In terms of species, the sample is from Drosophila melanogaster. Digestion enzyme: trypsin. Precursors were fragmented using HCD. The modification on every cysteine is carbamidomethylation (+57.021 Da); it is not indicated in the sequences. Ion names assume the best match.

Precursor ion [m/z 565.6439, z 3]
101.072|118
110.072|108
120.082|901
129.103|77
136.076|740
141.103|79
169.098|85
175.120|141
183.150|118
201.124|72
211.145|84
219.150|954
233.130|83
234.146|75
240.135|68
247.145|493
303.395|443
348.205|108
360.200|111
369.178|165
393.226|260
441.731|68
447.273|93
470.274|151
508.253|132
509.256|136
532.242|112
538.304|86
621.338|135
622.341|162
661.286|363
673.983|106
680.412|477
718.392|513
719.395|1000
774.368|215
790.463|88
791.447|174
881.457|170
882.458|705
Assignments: y2 +SK at 234.146, y4 +HV at 470.274, y6 +PI at 680.412, b2 +PA at 169.098, b3 +A at 240.135, b4 +E at 369.178, b5 +Y at 532.242, b6 +E at 661.286, b7 +L at 774.368, y1-H2O at 129.103, y7-H2O at 790.463, y7-NH3 at 791.447, y12-H2O 2+ at 719.395, a2 at 141.103, internal PIH at 348.205, internal PIHV at 447.273, immonium Q at 101.072, immonium H at 110.072, immonium Y at 136.076
Best match: PAAEYELLQPIHVSK, probability 0.99
Mods: none
Chemical formula: C78H123N19O23
Monoisotopic mass: 1693.9039 Da
Bonds covered: 9 of 14
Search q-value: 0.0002
Measured neutral mass: 1693.910 Da
Peptide ends: one end was not made by the enzyme
Residues whose order the peaks leave open: P1-A2, L8-Q9, P10-I11, H12-V13, S14-K15